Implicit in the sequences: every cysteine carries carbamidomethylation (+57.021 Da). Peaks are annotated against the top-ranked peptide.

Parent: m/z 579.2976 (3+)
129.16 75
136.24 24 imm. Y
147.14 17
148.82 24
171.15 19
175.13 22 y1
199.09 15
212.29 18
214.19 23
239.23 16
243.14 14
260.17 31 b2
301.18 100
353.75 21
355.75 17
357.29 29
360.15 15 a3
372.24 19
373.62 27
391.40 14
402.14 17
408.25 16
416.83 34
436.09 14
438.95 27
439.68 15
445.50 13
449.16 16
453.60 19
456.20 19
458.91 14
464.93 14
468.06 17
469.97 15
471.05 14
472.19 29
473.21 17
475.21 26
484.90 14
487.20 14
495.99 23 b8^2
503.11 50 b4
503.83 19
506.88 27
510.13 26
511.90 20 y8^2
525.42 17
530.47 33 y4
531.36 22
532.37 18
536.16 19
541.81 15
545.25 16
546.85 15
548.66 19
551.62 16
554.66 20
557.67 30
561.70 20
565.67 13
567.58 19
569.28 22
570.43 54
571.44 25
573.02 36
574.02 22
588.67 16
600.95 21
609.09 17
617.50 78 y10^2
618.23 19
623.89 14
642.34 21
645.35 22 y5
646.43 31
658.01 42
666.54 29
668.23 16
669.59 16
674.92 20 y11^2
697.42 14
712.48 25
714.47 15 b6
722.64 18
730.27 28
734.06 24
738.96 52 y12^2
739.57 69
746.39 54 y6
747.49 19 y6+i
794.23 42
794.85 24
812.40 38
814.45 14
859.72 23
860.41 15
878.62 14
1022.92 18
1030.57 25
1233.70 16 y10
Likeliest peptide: MQKDPNYLTDNKIR
ID confidence: 0.99
Modifications: none; Monoisotopic mass: 1734.8723 Da; Error: -0.8 ppm; Intensity explained: 20%; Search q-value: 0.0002; Protein match: L,D-transpeptidase family protein (KEC54_08040, A0A1P8QIM4); Neutral mass: 1734.871 Da; Order taken from the database: M1-Q2, P5-N6, Y7-L8, N11-I13

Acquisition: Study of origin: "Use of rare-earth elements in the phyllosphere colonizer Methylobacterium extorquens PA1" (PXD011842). Species sampled: Methylorubrum extorquens PA1. The protease here was trypsin. Tandem mass spectra were obtained on Orbitrap Fusion by means of HCD fragmentation. Fragment m/z values are accurate only to about 0.5.